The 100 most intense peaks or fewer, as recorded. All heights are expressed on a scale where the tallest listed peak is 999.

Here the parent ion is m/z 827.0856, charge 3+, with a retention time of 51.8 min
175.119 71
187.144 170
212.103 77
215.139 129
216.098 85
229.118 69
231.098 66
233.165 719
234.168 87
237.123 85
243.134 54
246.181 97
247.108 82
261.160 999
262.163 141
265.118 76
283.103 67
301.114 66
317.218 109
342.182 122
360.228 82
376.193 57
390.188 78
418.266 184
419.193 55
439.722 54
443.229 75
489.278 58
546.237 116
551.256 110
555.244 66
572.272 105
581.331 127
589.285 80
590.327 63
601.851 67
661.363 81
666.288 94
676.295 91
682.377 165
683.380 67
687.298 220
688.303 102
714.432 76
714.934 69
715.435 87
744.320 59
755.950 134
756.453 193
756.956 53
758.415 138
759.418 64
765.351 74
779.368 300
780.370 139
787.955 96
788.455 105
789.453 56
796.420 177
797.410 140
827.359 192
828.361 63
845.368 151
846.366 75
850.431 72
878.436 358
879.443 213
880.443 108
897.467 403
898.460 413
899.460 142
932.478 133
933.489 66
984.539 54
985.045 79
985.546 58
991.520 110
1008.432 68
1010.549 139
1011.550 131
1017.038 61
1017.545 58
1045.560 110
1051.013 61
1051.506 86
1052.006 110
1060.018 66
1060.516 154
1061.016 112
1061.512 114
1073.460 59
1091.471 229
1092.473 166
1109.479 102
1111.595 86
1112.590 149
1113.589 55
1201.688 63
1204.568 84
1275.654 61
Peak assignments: 233.165 a2, 234.168 a2 isotope, 246.181 y2, 261.160 b2, 262.163 b2 isotope, 317.218 y3, 342.182 int. PPF, 360.228 b3, 418.266 y4, 443.229 int. PPFT, 572.272 int. PPFTE, 581.331 y5, 682.377 y6, 683.380 y6 isotope, 687.298 int. PPFTED, 688.303 int. PPFTED isotope, 796.420 y7, 897.467 y8, 1010.549 y9, 1011.550 y9 isotope, 1051.013 y19-18(2+), 1051.506 y19-18(2+) isotope, 1052.006 y19-18(2+) 2nd isotope, 1060.018 y19(2+), 1060.516 y19(2+) isotope, 1061.016 y19(2+) 2nd isotope, 1061.512 y19(2+) 3rd isotope, 1111.595 y10, 1112.590 y10 isotope, 1113.589 y10 2nd isotope
Sequence: LFVPPFTEDGTYTITNTYTAVK picked at isotope +1 (uncertain, 40%); alternatively LFVPPFTEDGTYTITN(+0.98)TYTAVK (outside chance, 5%)
Neutral mass: 2478.235 Da (M+1 peak)

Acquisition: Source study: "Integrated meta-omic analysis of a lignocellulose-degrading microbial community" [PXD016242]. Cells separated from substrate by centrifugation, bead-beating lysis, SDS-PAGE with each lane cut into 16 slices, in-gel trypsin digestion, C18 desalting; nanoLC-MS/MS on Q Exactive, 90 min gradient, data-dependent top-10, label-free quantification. The digesting enzyme was trypsin. The measurements used Q Exactive as the mass spectrometer and HCD for fragmentation.